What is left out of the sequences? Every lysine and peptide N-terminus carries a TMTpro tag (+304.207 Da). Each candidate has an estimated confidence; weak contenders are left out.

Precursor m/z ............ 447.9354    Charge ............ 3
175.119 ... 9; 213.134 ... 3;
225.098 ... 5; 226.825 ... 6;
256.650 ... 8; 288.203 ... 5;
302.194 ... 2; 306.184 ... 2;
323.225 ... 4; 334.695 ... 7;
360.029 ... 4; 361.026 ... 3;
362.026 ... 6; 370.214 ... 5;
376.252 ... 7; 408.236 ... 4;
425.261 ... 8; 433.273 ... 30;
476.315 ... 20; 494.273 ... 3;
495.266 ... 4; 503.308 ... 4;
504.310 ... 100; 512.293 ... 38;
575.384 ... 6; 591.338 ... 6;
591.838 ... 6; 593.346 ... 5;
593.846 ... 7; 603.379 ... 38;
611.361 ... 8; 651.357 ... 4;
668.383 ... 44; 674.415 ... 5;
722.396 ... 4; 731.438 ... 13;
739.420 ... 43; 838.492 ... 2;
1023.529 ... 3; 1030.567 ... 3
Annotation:
175.12 y1
288.20 y2
425.26 y3
213.13 y3++
512.29 y4
256.65 y4++
611.36 y5
306.18 y5++
668.38 y6
334.70 y6++
739.42 y7
370.21 y7++
838.49 y8
376.25 b1
433.27 b2
504.31 b3
603.38 b4
674.42 b5
731.44 b6
408.24 y3-NH3
495.27 y4-NH3
593.35 y5-H2O
651.36 y6-NH3
722.40 y7-NH3
476.32 a3
575.38 a4
225.10 SH internal
Candidate peptides:
* AGAVAGVSHLR: very high, 99%
PTMs: only the fixed ones
Calculated monoisotopic mass: 1340.7849 Da
Mass error: -0.4 ppm
Bond coverage: 10 of 10
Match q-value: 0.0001
Order not shown by the fragments: none

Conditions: Enzyme: trypsin. Source instrument: Orbitrap Fusion Lumos.